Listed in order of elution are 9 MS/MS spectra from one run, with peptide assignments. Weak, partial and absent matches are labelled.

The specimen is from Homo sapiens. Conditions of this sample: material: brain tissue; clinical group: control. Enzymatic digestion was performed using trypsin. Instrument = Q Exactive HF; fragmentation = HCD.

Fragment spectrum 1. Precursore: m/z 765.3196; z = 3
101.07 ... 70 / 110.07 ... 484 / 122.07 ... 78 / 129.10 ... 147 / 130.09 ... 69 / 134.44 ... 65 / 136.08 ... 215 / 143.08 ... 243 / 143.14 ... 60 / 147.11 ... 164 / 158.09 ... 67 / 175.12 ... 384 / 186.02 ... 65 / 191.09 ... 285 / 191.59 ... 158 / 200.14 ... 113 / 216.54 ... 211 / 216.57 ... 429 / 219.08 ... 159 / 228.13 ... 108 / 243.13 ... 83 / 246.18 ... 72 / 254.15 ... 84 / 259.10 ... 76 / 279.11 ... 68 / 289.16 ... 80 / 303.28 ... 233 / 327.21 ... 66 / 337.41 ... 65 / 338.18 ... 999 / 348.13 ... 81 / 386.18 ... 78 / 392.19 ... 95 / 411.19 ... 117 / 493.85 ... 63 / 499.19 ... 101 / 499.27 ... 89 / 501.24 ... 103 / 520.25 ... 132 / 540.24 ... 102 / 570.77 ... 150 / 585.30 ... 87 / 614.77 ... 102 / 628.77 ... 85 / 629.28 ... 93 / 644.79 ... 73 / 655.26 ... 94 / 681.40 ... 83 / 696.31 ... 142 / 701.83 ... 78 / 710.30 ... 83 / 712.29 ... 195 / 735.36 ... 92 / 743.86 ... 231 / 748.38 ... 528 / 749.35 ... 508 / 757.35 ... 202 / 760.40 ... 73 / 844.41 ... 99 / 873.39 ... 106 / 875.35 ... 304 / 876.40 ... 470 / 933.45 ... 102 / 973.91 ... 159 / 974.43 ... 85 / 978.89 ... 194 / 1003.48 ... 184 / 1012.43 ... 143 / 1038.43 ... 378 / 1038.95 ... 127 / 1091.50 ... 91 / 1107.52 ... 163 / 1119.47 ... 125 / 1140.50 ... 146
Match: SMESN[+0.9840]GRPASTHYYGDSDYR 0.85
Mods: deamidation on N5
Cleavages seen: 10 of 19
Species: Homo sapiens
What each peak is:
175.12,y1
338.18,y2
540.24,y4
655.26,y5
712.29,y6
875.35,y7
1038.43,y8
973.91,y17++
219.08,b2
348.13,b3
1119.47,b11
628.77,b12++
710.30,b13++
978.89,b18++
158.09,y1-NH3
191.09,a2
110.07,Imm-H
136.08,Imm-Y

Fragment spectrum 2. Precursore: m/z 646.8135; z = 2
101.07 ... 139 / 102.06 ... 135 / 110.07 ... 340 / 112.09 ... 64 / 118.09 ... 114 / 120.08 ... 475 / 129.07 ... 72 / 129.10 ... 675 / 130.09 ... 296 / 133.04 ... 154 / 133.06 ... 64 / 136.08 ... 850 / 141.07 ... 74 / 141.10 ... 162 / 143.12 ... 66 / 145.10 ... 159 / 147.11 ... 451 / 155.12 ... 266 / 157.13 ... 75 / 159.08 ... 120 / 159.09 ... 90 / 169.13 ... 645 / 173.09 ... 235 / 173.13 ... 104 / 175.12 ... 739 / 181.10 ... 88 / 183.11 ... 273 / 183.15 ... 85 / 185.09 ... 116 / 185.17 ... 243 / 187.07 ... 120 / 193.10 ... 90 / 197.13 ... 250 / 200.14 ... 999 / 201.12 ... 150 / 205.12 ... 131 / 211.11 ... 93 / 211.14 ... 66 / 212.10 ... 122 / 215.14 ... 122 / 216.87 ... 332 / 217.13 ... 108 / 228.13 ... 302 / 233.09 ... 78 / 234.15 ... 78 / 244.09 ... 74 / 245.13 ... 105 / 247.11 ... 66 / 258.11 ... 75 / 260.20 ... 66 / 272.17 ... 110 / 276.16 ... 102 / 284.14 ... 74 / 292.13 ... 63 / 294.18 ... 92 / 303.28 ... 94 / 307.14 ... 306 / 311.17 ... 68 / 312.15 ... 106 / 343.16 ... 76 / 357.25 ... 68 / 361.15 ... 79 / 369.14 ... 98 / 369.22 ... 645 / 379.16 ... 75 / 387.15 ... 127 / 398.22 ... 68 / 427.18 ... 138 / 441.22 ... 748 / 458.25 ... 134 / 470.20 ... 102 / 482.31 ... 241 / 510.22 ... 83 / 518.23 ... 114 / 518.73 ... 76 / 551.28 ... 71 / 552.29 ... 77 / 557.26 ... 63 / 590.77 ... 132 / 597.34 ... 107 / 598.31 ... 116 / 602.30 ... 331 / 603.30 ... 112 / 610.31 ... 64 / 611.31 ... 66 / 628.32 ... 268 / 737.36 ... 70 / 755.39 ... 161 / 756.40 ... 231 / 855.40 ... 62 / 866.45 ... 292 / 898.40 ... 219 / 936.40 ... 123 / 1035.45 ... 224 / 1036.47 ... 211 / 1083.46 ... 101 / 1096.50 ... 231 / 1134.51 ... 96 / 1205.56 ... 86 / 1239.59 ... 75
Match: PVDDPSMYQLK 0.60
What each peak is:
147.11,y1
260.20,y2
866.45,y7
1096.50,y9
197.13,b2
312.15,b3
427.18,b4
129.10,y1-H2O
130.09,y1-NH3
169.13,a2
101.07,Imm-Q
136.08,Imm-Y

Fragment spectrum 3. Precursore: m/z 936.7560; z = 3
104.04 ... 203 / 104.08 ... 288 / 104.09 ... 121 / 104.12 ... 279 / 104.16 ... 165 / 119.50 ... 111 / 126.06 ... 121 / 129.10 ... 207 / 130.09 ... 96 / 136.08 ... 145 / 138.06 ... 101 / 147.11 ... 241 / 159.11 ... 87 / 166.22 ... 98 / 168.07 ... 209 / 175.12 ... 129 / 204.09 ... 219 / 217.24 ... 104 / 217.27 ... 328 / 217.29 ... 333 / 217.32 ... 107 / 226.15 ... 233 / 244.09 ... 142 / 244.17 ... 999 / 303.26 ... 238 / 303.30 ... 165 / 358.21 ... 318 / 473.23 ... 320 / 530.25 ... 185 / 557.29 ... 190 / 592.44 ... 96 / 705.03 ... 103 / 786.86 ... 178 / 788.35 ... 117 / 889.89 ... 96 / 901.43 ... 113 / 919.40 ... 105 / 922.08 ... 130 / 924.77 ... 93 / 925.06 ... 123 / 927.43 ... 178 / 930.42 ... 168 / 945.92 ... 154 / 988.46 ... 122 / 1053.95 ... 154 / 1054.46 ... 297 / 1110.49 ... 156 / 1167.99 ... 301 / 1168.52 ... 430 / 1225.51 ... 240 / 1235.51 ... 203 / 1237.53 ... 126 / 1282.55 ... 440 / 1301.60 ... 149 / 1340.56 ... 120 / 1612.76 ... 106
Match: RSSIEAMEESDRPC[+57.0215]EISEIDDNPK via the M+1 peak 0.90
Mods: carbamidomethylation on C14
Cleavages seen: 8 of 23
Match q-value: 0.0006
Species: Homo sapiens
What each peak is:
147.11,y1
244.17,y2
358.21,y3
473.23,y4
786.86,y13++
1235.51,b11
945.92,b16++
1053.95,b18++
1110.49,b19++
1167.99,b20++
1225.51,b21++
1282.55,b22++
129.10,y1-H2O
130.09,y1-NH3
226.15,y2-H2O
930.42,prec-H2O+++
1054.46,b18++ M+1

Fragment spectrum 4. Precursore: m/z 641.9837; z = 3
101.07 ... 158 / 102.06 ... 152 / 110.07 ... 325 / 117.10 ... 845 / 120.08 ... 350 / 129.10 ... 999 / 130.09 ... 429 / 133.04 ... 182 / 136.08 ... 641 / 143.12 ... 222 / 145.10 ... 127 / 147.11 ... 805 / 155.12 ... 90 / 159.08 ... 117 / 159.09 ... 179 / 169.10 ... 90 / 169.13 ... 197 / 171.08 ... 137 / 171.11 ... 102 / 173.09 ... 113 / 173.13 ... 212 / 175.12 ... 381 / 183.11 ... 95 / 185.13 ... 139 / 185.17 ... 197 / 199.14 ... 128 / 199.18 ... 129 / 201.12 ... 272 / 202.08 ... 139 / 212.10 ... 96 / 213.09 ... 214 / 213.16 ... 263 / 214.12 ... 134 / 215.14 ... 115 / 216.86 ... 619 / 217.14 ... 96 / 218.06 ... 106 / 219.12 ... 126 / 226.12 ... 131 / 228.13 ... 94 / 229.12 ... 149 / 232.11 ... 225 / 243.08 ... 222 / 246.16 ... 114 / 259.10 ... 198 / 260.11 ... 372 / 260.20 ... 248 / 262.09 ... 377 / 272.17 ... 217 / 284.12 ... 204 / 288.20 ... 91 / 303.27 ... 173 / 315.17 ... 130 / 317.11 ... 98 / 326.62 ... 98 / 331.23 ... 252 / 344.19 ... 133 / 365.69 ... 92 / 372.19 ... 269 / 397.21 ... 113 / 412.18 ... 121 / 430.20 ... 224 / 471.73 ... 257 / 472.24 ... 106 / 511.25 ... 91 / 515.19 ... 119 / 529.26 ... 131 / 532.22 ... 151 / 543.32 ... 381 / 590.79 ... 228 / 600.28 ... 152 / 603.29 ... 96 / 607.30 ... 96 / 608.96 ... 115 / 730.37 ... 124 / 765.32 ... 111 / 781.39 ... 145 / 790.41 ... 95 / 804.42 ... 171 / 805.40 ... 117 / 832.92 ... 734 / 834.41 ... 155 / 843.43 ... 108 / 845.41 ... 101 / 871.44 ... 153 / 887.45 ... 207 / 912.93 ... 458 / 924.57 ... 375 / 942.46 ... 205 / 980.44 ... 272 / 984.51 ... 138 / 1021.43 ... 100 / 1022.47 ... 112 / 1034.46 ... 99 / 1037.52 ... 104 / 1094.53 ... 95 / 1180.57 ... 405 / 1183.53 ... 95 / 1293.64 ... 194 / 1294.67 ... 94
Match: VGGASKEGGAGAVDEDDFIK via the M+2 peak 0.70
What each peak is:
147.11,y1
260.20,y2
214.12,b3
372.19,b5
315.17,b7++
942.46,b12
471.73,b12++
130.09,y1-NH3
1034.46,y9-NH3
129.10,a2
344.19,a5
228.13,GAV internal
102.06,Imm-E
120.08,Imm-F

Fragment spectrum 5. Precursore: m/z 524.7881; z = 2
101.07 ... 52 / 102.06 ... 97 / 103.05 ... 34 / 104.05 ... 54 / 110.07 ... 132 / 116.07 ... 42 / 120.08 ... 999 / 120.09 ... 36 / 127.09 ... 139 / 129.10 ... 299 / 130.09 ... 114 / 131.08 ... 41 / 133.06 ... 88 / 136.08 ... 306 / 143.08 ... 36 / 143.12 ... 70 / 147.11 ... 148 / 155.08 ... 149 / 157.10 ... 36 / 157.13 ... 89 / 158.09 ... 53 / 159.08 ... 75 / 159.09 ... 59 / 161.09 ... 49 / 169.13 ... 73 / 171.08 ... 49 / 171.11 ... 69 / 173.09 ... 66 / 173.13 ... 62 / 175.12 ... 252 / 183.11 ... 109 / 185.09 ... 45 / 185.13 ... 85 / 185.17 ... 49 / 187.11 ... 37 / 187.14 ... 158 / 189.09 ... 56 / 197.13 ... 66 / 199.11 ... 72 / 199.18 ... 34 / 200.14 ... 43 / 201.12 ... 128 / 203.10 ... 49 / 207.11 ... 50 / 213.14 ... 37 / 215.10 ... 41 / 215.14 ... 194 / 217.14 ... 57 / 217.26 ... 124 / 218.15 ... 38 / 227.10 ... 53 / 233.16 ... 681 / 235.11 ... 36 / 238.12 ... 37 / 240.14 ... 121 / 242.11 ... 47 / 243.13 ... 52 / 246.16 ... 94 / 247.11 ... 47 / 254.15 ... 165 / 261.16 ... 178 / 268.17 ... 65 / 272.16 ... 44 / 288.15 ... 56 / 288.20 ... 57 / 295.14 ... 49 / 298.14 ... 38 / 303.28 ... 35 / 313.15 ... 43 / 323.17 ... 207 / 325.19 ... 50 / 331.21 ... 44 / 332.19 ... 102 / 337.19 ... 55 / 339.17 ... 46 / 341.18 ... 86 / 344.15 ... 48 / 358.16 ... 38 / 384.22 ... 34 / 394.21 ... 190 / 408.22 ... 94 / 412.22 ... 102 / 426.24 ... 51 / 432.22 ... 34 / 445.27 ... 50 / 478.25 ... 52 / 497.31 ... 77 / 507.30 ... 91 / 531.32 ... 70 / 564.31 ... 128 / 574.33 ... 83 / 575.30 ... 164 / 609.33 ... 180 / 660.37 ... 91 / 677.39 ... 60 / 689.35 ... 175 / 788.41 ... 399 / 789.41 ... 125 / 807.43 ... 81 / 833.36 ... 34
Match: FIVDELNAK 0.99
Mods: none
Cleavages seen: 6 of 8
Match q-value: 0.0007
Species: Homo sapiens
What each peak is:
147.11,y1
218.15,y2
332.19,y3
445.27,y4
689.35,y6
788.41,y7
261.16,b2
129.10,y1-H2O
130.09,y1-NH3
200.14,y2-H2O
201.12,y2-NH3
233.16,a2
344.15,VDE internal
358.16,DEL internal
102.06,Imm-E
120.08,Imm-F

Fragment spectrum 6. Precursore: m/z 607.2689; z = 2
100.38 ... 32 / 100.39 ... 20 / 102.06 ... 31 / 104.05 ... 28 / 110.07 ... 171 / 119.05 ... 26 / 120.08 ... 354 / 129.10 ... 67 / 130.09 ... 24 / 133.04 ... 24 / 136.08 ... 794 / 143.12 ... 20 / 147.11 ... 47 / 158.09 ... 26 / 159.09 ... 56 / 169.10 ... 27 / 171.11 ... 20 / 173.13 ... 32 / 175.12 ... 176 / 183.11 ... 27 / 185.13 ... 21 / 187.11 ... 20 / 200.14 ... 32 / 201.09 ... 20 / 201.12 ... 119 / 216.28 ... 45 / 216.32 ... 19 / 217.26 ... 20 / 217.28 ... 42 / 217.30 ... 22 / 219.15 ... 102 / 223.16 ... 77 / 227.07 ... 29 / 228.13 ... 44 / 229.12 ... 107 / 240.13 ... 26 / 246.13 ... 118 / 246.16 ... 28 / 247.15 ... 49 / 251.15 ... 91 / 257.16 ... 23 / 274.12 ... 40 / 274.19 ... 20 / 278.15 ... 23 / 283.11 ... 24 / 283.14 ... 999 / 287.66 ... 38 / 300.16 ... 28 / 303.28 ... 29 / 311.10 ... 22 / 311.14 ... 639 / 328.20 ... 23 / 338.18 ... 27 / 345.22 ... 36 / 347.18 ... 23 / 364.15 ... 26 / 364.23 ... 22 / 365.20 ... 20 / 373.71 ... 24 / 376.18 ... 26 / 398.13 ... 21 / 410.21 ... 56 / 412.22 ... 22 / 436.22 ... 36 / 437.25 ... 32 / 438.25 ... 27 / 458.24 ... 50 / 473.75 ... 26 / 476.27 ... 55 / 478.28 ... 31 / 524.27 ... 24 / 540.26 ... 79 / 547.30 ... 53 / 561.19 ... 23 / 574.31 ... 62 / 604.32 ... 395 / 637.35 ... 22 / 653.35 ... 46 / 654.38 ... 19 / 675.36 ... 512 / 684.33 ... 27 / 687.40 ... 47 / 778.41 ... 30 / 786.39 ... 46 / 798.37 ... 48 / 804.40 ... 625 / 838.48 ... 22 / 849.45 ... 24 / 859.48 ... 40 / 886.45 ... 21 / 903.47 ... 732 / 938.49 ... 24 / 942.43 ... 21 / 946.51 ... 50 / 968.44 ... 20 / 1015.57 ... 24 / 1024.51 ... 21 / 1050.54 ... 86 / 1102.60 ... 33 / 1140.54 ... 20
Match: none found

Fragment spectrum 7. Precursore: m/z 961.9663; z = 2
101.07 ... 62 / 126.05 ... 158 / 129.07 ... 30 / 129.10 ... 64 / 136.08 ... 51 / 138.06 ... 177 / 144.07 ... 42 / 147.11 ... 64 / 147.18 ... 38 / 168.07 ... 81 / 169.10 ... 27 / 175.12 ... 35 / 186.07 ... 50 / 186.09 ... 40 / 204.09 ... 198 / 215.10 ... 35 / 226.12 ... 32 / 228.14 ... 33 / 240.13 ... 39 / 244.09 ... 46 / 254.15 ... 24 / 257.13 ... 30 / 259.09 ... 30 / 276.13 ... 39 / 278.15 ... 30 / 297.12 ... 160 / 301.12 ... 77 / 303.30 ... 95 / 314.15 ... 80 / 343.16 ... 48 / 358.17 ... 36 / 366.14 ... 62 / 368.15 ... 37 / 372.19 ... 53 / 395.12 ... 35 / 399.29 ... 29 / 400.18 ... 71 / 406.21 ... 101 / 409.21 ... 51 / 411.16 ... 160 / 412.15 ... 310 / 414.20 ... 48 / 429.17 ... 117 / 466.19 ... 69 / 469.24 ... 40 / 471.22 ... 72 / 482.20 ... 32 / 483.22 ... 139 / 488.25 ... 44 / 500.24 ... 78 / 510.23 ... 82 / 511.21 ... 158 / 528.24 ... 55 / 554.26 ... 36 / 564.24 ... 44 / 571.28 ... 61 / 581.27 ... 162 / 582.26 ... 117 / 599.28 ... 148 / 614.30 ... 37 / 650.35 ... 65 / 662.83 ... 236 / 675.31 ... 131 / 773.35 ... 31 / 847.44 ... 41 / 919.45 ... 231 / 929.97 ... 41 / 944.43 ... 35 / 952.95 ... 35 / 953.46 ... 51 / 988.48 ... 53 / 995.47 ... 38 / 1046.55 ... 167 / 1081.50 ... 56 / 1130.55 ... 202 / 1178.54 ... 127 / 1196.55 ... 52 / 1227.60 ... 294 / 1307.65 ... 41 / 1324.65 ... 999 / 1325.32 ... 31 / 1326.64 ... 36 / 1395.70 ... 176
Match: QGQDVAPPPNPGDQIFN[+0.9840]K 0.98
Mods: deamidation on N17
Cleavages seen: 11 of 17
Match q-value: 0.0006
Species: Homo sapiens
What each peak is:
147.11,y1
409.21,y3
650.35,y5
919.45,y8
1130.55,y10
1227.60,y11
614.30,y11++
1324.65,y12
662.83,y12++
1395.70,y13
186.09,b2
314.15,b3
429.17,b4
528.24,b5
599.28,b6
129.10,y1-H2O
297.12,b3-NH3
411.16,b4-H2O
412.15,b4-NH3
510.23,b5-H2O
511.21,b5-NH3
581.27,b6-H2O
582.26,b6-NH3
101.07,a1
571.28,a6
952.95,prec-H2O++
953.46,prec-NH3++
169.10,AP internal
215.10,DV internal
244.09,QD internal
301.12,GQD internal
343.16,QDV internal
400.18,GQDV internal
406.21,PPPN internal
414.20,QDVA internal

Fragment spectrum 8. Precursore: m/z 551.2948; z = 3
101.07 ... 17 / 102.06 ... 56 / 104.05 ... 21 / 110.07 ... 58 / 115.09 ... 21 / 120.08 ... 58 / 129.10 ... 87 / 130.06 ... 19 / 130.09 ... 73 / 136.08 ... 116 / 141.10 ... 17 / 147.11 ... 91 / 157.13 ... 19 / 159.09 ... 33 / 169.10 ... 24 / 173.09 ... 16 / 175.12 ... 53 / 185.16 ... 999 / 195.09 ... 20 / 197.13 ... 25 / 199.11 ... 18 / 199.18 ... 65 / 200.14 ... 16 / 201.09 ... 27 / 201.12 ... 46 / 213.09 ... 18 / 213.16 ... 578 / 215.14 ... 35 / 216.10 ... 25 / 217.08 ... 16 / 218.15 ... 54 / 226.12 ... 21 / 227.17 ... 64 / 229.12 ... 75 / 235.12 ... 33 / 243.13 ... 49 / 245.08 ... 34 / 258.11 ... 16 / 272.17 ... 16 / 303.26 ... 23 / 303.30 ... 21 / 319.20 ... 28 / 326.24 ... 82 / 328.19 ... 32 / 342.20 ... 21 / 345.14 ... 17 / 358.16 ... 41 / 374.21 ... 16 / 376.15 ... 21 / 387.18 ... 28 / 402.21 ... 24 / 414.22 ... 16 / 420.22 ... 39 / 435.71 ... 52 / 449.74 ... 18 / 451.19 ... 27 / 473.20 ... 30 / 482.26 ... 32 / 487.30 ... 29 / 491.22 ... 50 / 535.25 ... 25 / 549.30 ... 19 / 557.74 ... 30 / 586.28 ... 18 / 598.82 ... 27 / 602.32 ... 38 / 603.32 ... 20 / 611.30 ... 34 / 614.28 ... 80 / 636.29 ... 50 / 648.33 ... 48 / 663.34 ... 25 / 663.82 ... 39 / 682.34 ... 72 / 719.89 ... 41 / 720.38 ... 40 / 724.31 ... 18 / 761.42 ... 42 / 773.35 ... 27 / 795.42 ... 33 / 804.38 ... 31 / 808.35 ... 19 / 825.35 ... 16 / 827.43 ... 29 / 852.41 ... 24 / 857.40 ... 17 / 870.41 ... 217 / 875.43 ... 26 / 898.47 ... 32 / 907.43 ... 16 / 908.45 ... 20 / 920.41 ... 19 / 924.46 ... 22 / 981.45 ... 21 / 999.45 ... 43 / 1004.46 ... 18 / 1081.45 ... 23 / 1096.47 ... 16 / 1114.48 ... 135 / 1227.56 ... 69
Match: VLLVIDEPHTDW[+15.9949]AK 0.90
Mods: oxidation on W12
Cleavages seen: 12 of 13
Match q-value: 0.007
Species: Homo sapiens
What each peak is:
147.11,y1
218.15,y2
420.22,y3
535.25,y4
636.29,y5
773.35,y6
387.18,y6++
870.41,y7
435.71,y7++
999.45,y8
1114.48,y9
557.74,y9++
1227.56,y10
614.28,y10++
663.82,y11++
213.16,b2
326.24,b3
129.10,y1-H2O
130.09,y1-NH3
200.14,y2-H2O
201.12,y2-NH3
402.21,y3-H2O
981.45,y8-H2O
491.22,y8-H2O++
1096.47,y9-H2O
185.16,a2
199.18,LL-CO internal
217.08,TD internal
227.17,LL internal
229.12,ID internal
235.12,PH internal
245.08,DE internal
328.19,VID internal
358.16,IDE internal
451.19,PHTD internal
724.31,PHTDW[+15.9949]A internal
102.06,Imm-E
110.07,Imm-H
159.09,Imm-W

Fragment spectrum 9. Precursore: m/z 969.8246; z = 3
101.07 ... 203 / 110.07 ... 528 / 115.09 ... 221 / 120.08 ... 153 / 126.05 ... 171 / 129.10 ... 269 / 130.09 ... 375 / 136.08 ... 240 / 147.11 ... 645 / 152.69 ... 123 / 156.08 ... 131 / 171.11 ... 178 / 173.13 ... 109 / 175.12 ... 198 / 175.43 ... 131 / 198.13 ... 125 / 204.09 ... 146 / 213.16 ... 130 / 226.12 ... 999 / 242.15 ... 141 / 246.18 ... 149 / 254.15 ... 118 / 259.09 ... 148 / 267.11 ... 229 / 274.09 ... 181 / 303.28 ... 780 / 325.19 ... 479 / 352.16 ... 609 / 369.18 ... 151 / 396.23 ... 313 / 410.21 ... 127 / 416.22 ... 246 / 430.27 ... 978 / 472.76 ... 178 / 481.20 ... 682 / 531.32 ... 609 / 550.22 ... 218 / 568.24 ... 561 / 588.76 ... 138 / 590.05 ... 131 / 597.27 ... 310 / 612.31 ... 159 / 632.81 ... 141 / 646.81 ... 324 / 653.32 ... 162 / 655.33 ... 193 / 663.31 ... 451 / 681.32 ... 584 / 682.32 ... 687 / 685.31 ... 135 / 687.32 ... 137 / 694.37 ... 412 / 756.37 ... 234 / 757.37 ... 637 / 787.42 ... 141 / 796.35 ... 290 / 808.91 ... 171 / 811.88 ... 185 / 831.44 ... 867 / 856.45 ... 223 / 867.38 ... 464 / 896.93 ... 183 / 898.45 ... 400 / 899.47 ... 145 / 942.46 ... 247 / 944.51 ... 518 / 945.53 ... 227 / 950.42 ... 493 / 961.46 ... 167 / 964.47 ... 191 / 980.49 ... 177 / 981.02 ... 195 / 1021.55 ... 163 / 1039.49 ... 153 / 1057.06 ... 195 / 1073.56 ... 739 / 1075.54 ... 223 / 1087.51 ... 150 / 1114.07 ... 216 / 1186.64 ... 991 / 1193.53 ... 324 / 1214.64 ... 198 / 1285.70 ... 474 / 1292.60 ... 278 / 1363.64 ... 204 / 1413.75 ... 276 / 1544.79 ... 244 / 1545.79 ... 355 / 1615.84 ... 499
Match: VDHESLN[+0.9840]ATPQVAMQVLEIHYTPSVK 0.99
Mods: deamidation on N7
Cleavages seen: 21 of 25
Species: Homo sapiens
What each peak is:
147.11,y1
246.18,y2
430.27,y4
531.32,y5
694.37,y6
831.44,y7
416.22,y7++
944.51,y8
472.76,y8++
1073.56,y9
1186.64,y10
1285.70,y11
1413.75,y12
1544.79,y13
1615.84,y14
1114.07,y20++
898.45,y24+++
352.16,b3
481.20,b4
568.24,b5
681.32,b6
796.35,b7
867.38,b8
1193.53,b11
597.27,b11++
1292.60,b12
646.81,b12++
1363.64,b13
682.32,b13++
811.88,b15++
129.10,y1-H2O
130.09,y1-NH3
550.22,b5-H2O
663.31,b6-H2O
950.42,b9-H2O
588.76,b11-NH3++
171.11,VA internal
198.13,PQ-CO internal
213.16,VL internal
226.12,PQ internal
267.11,HE internal
325.19,PQV internal
396.23,PQVA internal
655.33,PQVAMQ internal
101.07,Imm-Q
110.07,Imm-H
136.08,Imm-Y
1545.79,y13 M+1